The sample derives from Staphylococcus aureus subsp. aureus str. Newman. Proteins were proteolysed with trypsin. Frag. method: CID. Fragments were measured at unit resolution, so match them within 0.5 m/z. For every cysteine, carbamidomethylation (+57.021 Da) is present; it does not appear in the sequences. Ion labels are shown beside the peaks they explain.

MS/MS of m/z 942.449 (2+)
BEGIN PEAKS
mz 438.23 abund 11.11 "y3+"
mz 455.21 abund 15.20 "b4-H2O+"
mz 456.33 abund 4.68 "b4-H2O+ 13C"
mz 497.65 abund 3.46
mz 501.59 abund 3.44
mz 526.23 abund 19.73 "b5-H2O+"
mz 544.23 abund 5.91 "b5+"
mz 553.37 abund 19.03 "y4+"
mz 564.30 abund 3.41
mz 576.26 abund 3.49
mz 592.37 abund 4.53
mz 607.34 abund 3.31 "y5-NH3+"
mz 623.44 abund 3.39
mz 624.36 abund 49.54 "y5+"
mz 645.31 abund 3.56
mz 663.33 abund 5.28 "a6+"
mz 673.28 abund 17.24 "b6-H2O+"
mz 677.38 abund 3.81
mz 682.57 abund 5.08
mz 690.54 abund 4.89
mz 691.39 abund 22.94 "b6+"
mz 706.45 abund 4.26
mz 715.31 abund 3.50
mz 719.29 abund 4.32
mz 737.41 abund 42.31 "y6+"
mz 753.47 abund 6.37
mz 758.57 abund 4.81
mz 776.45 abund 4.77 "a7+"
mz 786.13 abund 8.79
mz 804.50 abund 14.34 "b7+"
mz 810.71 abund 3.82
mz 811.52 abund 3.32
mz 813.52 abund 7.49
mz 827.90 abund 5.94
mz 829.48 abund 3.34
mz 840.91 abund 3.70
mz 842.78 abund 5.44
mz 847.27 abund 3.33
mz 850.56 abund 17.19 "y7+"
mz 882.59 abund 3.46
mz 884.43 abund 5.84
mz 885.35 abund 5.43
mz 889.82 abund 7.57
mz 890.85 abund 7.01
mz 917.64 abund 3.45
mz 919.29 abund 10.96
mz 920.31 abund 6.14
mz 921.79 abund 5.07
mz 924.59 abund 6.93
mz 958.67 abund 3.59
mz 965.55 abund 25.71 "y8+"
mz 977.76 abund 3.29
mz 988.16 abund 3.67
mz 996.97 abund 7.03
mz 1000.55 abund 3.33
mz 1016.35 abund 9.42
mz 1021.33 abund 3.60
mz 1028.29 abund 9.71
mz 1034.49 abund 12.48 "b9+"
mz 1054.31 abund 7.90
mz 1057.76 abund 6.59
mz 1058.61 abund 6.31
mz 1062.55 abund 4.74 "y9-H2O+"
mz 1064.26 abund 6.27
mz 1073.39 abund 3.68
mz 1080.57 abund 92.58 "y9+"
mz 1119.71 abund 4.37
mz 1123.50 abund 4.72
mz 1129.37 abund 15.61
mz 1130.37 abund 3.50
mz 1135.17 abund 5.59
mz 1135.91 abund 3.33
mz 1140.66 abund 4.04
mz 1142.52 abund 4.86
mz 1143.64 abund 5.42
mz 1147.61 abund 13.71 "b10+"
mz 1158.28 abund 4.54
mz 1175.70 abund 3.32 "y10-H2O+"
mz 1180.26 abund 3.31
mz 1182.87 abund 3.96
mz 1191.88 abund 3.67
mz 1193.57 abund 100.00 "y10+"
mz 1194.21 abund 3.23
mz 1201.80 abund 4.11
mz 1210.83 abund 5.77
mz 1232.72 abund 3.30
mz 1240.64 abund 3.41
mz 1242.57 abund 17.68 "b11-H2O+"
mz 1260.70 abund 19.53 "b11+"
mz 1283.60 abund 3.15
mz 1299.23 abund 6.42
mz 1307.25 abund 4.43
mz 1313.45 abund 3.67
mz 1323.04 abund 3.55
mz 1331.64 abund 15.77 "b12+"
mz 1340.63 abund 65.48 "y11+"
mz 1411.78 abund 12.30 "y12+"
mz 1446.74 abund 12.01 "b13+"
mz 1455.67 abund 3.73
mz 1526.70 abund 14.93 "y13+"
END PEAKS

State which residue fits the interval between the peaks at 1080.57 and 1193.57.
The spacing of 113.00 matches leucine or isoleucine (L/I), whose residue mass is 113.08.

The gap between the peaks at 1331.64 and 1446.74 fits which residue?
Observed 115.10, residue mass 115.03, matched to aspartate (D).

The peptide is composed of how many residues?
The peptide is 16 residues long.

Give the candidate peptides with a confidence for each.
EEVDAFLDDIIADYQK, near certain